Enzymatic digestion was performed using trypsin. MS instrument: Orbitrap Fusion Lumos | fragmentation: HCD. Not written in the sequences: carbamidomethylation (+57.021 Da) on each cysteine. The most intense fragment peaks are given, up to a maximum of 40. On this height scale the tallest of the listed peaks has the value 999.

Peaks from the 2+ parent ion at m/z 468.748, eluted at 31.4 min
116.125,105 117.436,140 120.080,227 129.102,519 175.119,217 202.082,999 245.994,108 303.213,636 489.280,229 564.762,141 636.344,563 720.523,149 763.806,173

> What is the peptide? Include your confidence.
* SNVFADKR (confidence 99%)

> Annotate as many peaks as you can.
| m/z | ion |
|---|---|
| 120.080 | F immonium |
| 175.119 | y1 |
| 202.082 | b2 |
| 303.213 | y2 |
| 489.280 | y4 |
| 636.344 | y5 |

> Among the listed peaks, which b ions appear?
b2.

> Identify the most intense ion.
The identity of the m/z 202.082 peak is b2: the first 2 residues (SN), charge 1+.